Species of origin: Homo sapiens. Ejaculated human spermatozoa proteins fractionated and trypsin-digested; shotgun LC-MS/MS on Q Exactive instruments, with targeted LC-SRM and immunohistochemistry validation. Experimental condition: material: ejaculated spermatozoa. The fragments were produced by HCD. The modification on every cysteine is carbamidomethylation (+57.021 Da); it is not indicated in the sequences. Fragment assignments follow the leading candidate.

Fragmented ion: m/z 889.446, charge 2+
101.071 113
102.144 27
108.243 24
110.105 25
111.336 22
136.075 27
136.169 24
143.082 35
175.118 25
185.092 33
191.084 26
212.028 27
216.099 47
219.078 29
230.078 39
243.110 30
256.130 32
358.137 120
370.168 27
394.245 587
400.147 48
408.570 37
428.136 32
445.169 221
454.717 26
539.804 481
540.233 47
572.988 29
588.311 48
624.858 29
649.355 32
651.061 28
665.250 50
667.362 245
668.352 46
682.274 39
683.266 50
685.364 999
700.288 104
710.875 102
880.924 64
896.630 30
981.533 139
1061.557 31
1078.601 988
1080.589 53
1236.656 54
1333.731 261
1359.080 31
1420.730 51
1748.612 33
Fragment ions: {"y(1) +R": 175.118, "y(5)": 588.311, "y(6) +P": 685.364, "y(9) +PAK": 981.533, "y(10) +P": 1078.601, "y(10) 2+": 539.804, "y(12) +SA": 1236.656, "y(13) +P": 1333.731, "y(13) 2+": 667.362, "y(14) +S": 1420.730, "y(14) 2+": 710.875, "b(2) +NN(deam)": 230.078, "b(3) +Q": 358.137, "b(4) +S": 445.169, "b(7) +PSA": 700.288, "y(10)-NH3": 1061.557, "b(4)-NH3": 428.136, "b(7)-H2O": 682.274, "b(7)-NH3": 683.266, "precursor-NH3 2+": 880.924, "internal-SP": 185.092, "internal-QS": 216.099, "internal-PSA": 256.130, "internal-PPAK": 394.245, "immonium Q": 101.071}
Matches:
1. NN(deam)QSPSAPPAKPPSTQR (0.50)
2. N(deam)NQSPSAPPAKPPSTQR (0.45)
These differ only in where the modification sits.
Protein's organism: Homo sapiens
Measured neutral mass: 1776.877 Da